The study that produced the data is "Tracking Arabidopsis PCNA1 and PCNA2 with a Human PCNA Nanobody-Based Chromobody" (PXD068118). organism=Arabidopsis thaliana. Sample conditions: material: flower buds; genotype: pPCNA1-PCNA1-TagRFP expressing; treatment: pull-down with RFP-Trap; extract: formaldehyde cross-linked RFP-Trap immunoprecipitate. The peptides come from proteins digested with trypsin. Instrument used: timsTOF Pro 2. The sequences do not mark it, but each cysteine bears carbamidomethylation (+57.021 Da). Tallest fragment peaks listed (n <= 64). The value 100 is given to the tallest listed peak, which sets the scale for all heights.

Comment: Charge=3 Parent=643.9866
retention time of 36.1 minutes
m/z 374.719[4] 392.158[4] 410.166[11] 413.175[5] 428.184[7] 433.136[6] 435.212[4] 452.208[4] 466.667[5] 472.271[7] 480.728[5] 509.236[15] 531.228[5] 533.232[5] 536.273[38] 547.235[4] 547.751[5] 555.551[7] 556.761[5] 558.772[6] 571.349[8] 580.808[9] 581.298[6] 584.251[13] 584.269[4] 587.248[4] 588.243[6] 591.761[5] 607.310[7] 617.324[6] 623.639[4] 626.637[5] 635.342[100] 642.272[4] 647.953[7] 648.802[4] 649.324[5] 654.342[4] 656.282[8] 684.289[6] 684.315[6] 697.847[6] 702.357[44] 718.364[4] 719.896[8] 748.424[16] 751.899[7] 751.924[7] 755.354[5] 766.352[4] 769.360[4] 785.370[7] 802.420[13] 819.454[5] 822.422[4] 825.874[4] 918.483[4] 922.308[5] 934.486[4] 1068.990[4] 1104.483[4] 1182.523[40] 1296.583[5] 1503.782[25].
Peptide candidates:
#1 (-17.03)-QNTTVDKPEDAIVIEM(+15.99)K, 99%
Modified residues: cyclisation to pyroglutamate on the N-terminus and oxidation on M16; Chemical formula: C82H136N20O31S; Monoisotopic mass: 1928.9401 Da; Mass error: -1.1 ppm; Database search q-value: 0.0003; From protein: Proliferating cellular nuclear antigen 1 (PCNA, Q9M7Q7); Organism: Arabidopsis thaliana; Stretches of unproven order: Q1-T3, P8-E9, I14-K17
Peaks accounted for:
mz,ion
536.27,y4
635.34,y5
748.42,y6
374.72,y6²⁺
819.45,y7
934.49,y8
580.81,y10²⁺
702.36,y12²⁺
751.90,y13²⁺
802.42,y14²⁺
428.18,b4
642.27,b6
1182.52,b11
591.76,b11²⁺
697.85,b13²⁺
617.32,y5-H2O
719.90,y13-CH4SO²⁺
410.17,b4-H2O
509.24,b5-H2O
547.24,b10-H2O²⁺